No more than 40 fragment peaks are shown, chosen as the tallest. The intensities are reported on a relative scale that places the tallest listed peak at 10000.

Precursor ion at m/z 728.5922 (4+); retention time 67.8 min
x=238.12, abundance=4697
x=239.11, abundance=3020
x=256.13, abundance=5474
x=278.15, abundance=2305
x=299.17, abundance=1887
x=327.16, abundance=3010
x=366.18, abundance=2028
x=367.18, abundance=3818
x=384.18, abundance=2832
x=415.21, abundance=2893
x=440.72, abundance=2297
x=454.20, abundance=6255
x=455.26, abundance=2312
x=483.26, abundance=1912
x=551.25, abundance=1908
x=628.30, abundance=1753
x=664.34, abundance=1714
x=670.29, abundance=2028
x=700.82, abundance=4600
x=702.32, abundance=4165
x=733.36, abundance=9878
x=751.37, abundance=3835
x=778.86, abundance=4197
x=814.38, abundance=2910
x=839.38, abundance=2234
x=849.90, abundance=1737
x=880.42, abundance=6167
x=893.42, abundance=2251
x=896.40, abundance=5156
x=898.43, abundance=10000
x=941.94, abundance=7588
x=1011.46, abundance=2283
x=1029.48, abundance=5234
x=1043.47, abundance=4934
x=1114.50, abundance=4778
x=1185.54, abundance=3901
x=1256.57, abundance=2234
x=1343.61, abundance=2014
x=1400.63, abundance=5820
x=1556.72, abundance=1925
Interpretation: THTNPLSFMPSAAGVGSAAAFGHSAEHMK (0.99)
Formula: C126H191N37O39S2
Theoretical neutral mass: 2910.3541 Da
Precursor mass error: -5.0 ppm
Matched intensity: 96%
Cleavages seen: 22 of 28
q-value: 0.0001
Protein: 2-oxoglutarate:ferredoxin oxidoreductase delta subunit (forD, A0A0K2G932)
Taxon: Nitrospira moscoviensis
Measured neutral mass: 2910.340 Da
Matched peaks: {"238.12": "PSA-H2O internal", "239.11": "b2", "256.13": "PSA internal", "278.15": "y2", "299.17": "AAGV internal", "327.16": "PSAA internal", "367.18": "b7-H2O++", "384.18": "PSAAG internal", "415.21": "y3", "440.72": "b8-H2O++", "454.20": "b4", "483.26": "PSAAGV internal", "551.25": "b5", "628.30": "y20+++", "664.34": "b6", "700.82": "y14++", "702.32": "y6", "733.36": "b7-H2O", "751.37": "b7", "778.86": "y16++", "814.38": "y17++", "839.38": "y7", "849.90": "y18++", "880.42": "b8-H2O", "893.42": "y19++", "896.40": "y8", "898.43": "b8", "941.94": "y20++", "1011.46": "b9-H2O", "1029.48": "b9", "1043.47": "y9", "1114.50": "y10", "1185.54": "y11", "1256.57": "y12", "1343.61": "y13", "1400.63": "y14", "1556.72": "y16"}

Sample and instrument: Sample: Nitrospira moscoviensis. Protease: trypsin. Analysis was carried out on Q Exactive.